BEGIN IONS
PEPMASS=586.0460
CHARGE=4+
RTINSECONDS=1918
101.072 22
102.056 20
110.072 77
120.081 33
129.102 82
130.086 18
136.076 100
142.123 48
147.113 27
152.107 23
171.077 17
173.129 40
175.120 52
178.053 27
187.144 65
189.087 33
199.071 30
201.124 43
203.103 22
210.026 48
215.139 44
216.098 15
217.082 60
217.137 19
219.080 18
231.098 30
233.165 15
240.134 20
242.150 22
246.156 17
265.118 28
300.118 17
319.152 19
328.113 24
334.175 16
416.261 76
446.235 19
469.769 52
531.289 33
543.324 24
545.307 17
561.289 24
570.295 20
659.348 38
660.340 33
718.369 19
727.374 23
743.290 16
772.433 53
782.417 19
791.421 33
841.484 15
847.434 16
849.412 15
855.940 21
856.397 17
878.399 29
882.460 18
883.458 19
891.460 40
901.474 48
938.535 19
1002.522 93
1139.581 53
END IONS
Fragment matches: y1 +R = 175.120 | y3 +LQ = 416.261 | y4 +D = 531.289 | y5 +Q = 659.348 | y6 +L = 772.433 | y7 +E = 901.474 | y8 +T = 1002.522 | y9 +H = 1139.581 | y9(2+) = 570.295 | y12(2+) +SQV = 727.374 | y13(2+) +K = 791.421 | y14(2+) +E = 855.940 | y15(2+) +A = 891.460 | b2 +LT = 215.139 | y7-H2O = 883.458 | y9-H2O(2+) = 561.289 | y12-H2O(2+) = 718.369 | y13-H2O(2+) = 782.417 | y14-NH3(2+) = 847.434 | y15-H2O(2+) = 882.460 | a2 = 187.144 | internal TD-CO = 189.087 | internal TD-H2O = 199.071 | internal TE-CO = 203.103 | internal SQ = 216.098 | internal TD = 217.082 | internal TE = 231.098 | internal LQ = 242.150 | Q immonium = 101.072 | E immonium = 102.056 | H immonium = 110.072
Likeliest peptide: LTDTEAEKSQVHTELQDLQR
ID confidence: 99%
Alternative assignments: n/a
Mods: none | Precursor error: -0.4 ppm | Share of listed intensity explained: 54% | Backbone bonds with an ion: 13 of 19 | From protein: Centrosome-associated protein CEP250 (CEP250, Q9BV73) | Neutral mass: 2340.155 Da | Residues the ladder does not order: L1-T2, D3-E5, S9-V11, L18-Q19

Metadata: In terms of species, the sample is from Homo sapiens. Centrosomes purified from human material in two independent preparations; proteins analysed by nanoLC-MS/MS on a Q Exactive. Sample details: material: purified centrosomes; extract: centrosome fraction; method: nanoLC-MS/MS, Q Exactive. Cleaved with trypsin. MS/MS fragmentation: HCD.